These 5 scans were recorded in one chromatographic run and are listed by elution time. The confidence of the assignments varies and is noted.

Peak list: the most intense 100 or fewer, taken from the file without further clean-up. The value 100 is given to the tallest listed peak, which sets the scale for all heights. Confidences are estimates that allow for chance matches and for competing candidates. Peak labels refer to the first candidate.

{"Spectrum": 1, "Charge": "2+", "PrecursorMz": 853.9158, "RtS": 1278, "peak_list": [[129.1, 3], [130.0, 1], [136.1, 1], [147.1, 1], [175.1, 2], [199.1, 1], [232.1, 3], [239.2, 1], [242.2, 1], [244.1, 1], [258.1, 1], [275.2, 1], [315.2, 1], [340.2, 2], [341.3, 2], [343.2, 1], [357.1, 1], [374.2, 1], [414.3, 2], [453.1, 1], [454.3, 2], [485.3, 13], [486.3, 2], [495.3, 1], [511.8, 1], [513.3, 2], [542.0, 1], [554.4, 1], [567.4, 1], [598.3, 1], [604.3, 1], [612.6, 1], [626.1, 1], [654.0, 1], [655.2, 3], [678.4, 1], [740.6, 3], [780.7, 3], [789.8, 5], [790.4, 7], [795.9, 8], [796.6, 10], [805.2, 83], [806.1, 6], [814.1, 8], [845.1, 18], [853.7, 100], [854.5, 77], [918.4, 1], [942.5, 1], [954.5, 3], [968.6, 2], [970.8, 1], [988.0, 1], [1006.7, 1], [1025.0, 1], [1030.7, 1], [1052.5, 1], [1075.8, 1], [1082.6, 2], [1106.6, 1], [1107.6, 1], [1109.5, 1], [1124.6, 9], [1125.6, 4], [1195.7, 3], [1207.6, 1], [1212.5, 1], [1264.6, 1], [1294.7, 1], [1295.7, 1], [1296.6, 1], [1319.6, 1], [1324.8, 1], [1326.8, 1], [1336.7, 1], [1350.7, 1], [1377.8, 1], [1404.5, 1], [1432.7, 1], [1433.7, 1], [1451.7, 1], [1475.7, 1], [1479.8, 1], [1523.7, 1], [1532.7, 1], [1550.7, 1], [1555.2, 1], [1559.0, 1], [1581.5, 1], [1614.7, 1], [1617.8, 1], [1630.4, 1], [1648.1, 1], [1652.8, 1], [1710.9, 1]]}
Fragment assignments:
129.1 → a1
175.1 → y1
232.1 → y2
454.3 → b4-NH3
485.3 → y5
486.3 → y5 isotope
805.2 → prec-H3PO4²⁺
845.1 → prec-H2O²⁺
954.5 → y10-H3PO4
968.6 → b9
1124.6 → b11-H3PO4
1125.6 → b11-H3PO4 isotope
1377.8 → b14-H3PO4
Candidate: RVTNAISPESS[Phospho]PGVGR (favoured, 80%) / RVTNAISPES[Phospho]SPGVGR (outside chance, 5%)
Same sequence; the site is what is uncertain.
Protein's organism: Mus musculus

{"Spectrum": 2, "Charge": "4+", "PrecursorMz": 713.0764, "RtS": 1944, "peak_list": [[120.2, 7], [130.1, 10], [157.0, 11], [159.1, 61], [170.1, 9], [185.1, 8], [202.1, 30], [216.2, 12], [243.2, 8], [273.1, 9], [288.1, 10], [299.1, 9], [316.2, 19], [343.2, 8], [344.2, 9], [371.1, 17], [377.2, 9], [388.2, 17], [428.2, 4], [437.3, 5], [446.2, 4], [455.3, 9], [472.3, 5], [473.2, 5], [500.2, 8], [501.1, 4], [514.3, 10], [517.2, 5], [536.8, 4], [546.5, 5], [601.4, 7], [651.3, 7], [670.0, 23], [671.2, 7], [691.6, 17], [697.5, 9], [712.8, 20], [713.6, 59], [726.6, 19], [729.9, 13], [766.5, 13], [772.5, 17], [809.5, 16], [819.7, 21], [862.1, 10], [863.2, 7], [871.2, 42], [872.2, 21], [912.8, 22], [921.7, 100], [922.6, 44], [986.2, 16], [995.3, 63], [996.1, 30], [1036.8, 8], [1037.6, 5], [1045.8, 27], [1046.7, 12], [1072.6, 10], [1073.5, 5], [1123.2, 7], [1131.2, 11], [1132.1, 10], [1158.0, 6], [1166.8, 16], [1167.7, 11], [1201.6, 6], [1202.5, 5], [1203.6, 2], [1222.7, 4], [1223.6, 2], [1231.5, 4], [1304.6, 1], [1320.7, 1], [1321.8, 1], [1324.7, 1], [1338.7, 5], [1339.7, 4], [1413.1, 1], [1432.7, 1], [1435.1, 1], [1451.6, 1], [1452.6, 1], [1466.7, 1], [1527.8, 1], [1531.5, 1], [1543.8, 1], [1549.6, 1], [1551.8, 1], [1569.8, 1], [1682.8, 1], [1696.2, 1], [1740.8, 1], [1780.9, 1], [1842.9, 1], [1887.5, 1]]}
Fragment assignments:
120.2 → immonium F
130.1 → y1-NH3
159.1 → immonium W
185.1 → b2-NH3
202.1 → b2
371.1 → b3-NH3
377.2 → y3
388.2 → b3
500.2 → b4-NH3
514.3 → y4
517.2 → b4
536.8 → y9²⁺
601.4 → y10²⁺
651.3 → y5
670.0 → y11²⁺
697.5 → y18³⁺
726.6 → y12²⁺
819.7 → y14²⁺
862.1 → y15-H2O²⁺
871.2 → y15²⁺
912.8 → y16-H2O²⁺ or y16-NH3²⁺
921.7 → y16²⁺
986.2 → y17-H2O²⁺
995.3 → y17²⁺
1045.8 → y18²⁺
1072.6 → y9
1073.5 → y9 isotope
1131.2 → y20²⁺
1166.8 → y21²⁺
1201.6 → y10
1202.5 → y10 isotope
1231.5 → y22²⁺
1338.7 → y11
1339.7 → y11 isotope
1451.6 → y12
1452.6 → y12 isotope
1740.8 → y15
Candidate: SNWEAGNTFTCSVLHEGLHNHHTEK isolated at M+1 (uncertain, 50%) / SNWEAGNTFTCSVLHEGLHN[Deamidated]HHTEK (outside chance, 35%)
Either deamidation, or the instrument picked a heavier isotope.

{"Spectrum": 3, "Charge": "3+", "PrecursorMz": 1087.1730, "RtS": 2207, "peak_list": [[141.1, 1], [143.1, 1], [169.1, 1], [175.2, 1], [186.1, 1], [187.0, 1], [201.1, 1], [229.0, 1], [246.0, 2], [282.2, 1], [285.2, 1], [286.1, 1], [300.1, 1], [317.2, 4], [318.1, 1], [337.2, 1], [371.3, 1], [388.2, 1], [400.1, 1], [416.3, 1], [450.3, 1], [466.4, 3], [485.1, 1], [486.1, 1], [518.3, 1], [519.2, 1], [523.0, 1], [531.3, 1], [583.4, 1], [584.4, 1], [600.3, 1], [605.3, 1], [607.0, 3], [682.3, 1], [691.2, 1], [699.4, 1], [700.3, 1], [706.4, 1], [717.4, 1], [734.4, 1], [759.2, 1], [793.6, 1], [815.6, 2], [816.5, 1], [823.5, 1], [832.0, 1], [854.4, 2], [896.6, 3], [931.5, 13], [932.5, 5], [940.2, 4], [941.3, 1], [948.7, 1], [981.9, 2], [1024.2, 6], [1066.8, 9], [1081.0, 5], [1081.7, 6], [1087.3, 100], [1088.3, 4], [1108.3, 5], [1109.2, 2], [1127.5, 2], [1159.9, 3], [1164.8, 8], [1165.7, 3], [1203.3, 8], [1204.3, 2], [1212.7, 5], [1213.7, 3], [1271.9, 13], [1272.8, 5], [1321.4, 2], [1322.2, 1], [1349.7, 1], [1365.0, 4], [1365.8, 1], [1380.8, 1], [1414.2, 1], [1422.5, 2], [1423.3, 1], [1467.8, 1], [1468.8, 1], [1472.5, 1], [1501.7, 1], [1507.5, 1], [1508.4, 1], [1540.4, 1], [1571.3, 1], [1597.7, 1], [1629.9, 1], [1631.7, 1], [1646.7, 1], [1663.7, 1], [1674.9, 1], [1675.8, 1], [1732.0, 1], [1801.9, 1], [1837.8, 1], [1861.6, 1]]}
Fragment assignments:
175.2 → y1
246.0 → b2
285.2 → y2-H2O
300.1 → b3-NH3
317.2 → b3
388.2 → a4
416.3 → b4
466.4 → y9²⁺
518.3 → y5
523.0 → y10²⁺
531.3 → b5
600.3 → b6-H2O
605.3 → y6
607.0 → y12²⁺
691.2 → y14²⁺
699.4 → b7-H2O
706.4 → y7
717.4 → b7
734.4 → y15²⁺
832.0 → b15²⁺
854.4 → b8
896.6 → b16²⁺
931.5 → y9
932.5 → y9 isotope
940.2 → b17²⁺
948.7 → y27³⁺
981.9 → y28³⁺
1024.2 → b19²⁺
1066.8 → y20²⁺
1081.0 → prec-H2O³⁺
1108.3 → b21²⁺
1127.5 → b11
1159.9 → y22²⁺
1164.8 → b22²⁺
1203.3 → y23²⁺
1212.7 → y12
1213.7 → y12 isotope
1271.9 → y24²⁺
1321.4 → y25²⁺
1365.0 → y26²⁺
1380.8 → y14
1422.5 → y27²⁺
1467.8 → y15
1468.8 → y15 isotope
Candidate: MNAVDSVHSADSRYEESPAPALPQTSGASQR isolated at M+1 (favoured, 80%)

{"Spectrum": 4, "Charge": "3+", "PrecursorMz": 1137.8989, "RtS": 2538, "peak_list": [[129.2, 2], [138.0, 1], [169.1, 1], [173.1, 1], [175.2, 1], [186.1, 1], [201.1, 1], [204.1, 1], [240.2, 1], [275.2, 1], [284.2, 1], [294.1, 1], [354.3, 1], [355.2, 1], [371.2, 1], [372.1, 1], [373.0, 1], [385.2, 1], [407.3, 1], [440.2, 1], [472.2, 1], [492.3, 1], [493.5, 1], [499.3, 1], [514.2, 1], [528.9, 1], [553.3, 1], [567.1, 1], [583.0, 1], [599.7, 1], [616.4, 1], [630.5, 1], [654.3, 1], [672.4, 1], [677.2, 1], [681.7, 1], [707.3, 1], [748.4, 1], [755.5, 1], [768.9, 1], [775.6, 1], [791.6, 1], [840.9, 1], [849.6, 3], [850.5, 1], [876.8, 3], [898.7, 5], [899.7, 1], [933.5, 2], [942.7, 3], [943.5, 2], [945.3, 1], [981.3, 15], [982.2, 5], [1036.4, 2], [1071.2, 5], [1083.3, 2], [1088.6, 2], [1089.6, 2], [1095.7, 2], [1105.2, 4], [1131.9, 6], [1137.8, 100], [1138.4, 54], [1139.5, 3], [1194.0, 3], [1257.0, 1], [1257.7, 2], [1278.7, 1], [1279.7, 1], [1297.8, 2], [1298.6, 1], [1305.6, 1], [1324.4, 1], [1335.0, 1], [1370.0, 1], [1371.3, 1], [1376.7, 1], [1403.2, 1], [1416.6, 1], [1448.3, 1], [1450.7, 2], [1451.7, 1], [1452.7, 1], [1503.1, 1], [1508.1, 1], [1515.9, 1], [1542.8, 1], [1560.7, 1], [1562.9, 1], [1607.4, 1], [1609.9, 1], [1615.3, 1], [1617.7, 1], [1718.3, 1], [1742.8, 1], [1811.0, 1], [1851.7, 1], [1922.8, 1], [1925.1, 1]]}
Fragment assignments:
129.2 → y1-H2O
201.1 → b2
204.1 → y3²⁺
294.1 → y2
354.3 → y6²⁺
407.3 → y3
553.3 → b6-H2O
654.3 → b7-H2O
672.4 → b7
707.3 → y6
898.7 → b9
899.7 → b9 isotope
981.3 → y18²⁺
1071.2 → y30³⁺
1131.9 → prec-H2O³⁺
1257.0 → y23²⁺
1450.7 → b14
1451.7 → b14 isotope
Candidate: TVSGPETPEPRPSDPGASSAEQLRKEGNELFK isolated at M+1 (probable, 85%)
Calculated mass: 3409.6750 Da
Matched intensity: 17%
Bonds covered: 7 of 31
Protein's organism: Mus musculus
Residues whose order the peaks leave open: T1-V2, S3-T7, P8-E9, P10-D14, P15-E26, G27-E29, F31-K32

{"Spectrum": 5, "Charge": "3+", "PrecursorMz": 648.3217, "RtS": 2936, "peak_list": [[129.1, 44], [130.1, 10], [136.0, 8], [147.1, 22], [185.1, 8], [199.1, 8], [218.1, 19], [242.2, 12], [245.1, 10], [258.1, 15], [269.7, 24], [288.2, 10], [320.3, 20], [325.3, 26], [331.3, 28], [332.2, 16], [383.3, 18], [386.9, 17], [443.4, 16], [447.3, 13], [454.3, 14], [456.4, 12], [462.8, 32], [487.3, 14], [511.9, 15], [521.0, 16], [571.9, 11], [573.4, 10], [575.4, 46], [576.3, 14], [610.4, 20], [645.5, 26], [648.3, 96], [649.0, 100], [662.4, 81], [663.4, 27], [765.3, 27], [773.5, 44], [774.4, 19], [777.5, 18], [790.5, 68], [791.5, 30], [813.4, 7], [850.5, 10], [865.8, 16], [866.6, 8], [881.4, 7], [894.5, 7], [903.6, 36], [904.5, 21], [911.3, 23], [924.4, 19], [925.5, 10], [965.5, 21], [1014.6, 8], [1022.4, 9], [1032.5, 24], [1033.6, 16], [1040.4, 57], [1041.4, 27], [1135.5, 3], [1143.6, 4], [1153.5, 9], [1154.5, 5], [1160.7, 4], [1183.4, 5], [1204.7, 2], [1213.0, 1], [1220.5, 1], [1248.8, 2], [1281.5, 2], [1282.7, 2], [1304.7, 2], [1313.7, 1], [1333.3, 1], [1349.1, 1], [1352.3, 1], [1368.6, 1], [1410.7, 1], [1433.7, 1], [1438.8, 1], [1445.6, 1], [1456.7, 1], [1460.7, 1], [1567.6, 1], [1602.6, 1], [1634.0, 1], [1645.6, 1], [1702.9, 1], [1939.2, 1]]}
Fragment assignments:
129.1 → y1-H2O
147.1 → y1
218.1 → y2
288.2 → y5²⁺
331.3 → y3
443.4 → y8-H2O²⁺
447.3 → b8-H2O²⁺
456.4 → b8²⁺
487.3 → b5-H3PO4
511.9 → b9-H2O²⁺
521.0 → b9²⁺
571.9 → y10-H2O²⁺
575.4 → y5
576.3 → y5 isotope
662.4 → y6
663.4 → y6 isotope
765.3 → b7-H2O
773.5 → y7-NH3
774.4 → y7-NH3 isotope
790.5 → y7
791.5 → y7 isotope
813.4 → b8-H3PO4
903.6 → y8
904.5 → y8 isotope
911.3 → b8
1014.6 → y9-H2O
1022.4 → b9-H2O
1032.5 → y9
1033.6 → y9 isotope
1040.4 → b9
1041.4 → b9 isotope
1135.5 → b10-H2O
1143.6 → y10-NH3
1153.5 → b10
1154.5 → b10 isotope
1160.7 → y10
1281.5 → b11
1368.6 → b12
Candidate: KTTSS[Phospho]PTQELQSPFLAK (favoured, 65%) / KTTS[Phospho]SPTQELQSPFLAK (outside chance, 20%) / KT[Phospho]TSSPTQELQSPFLAK (outside chance, 5%) / KTT[Phospho]SSPTQELQSPFLAK (outside chance, 5%)
Same sequence; the site is what is uncertain.

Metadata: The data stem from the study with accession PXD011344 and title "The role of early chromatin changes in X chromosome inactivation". Species: Mus musculus. The sample: strain: TX1072 female embryonic stem cell line or derived clone; material: embryonic stem cell nuclear extract; extract: anti-FLAG immunoprecipitation, on-bead digest. Peptides were produced with trypsin as the protease. Note that the data were acquired on Orbitrap Fusion with HCD fragmentation. Low-resolution MS/MS; allow 0.5 m/z on fragment masses.